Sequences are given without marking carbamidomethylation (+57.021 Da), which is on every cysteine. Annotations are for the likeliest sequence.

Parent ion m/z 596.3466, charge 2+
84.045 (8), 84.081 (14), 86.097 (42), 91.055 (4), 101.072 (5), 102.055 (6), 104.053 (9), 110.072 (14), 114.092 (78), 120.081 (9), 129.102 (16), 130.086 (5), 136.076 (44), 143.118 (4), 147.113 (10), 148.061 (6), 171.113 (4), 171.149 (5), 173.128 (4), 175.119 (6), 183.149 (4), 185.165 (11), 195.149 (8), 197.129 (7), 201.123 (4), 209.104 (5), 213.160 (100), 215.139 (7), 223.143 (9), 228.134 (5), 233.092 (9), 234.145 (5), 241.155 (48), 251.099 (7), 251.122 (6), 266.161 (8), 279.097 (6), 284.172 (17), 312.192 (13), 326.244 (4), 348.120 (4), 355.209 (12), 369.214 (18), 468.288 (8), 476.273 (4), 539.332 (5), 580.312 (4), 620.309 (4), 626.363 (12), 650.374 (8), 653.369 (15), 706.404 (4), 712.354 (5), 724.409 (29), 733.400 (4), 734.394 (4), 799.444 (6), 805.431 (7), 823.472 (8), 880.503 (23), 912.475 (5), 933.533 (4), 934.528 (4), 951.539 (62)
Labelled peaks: y1 147.113 | y2 284.172 | y3 355.209 | y5 539.332 | y8 823.472 | y9 880.503 | y10 951.539 | y10++ 476.273 | b2 241.155 | b3 312.192 | b4 369.214 | b7 653.369 | y1-H2O 129.102 | y1-NH3 130.086 | y2-H2O 266.161 | b2-H2O 223.143 | a1 114.092 | a2 213.160 | VA-CO internal 143.118 | VA internal 171.113 | AH internal 209.104 | VAG internal 228.134 | K-NH3 immonium 84.081 | L/I immonium 86.097 | H immonium 110.072
Candidate: [Acetyl]-VVAGVANALAHK [0.99]
Modified residues: acetylation on the N-terminus
Monoisotopic mass: 1190.6772 Da
Precursor error: +1.2 ppm
Neutral mass: 1190.679 Da

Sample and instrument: Derived from Homo sapiens. Recorded for this sample: material: colon mucosa biopsy; clinical group: rheumatoid arthritis, gastrointestinal healthy; method: label-free LC-MS/MS, Q Exactive Plus, positive DDA. Protease used: trypsin. The experiment used HCD for fragmentation.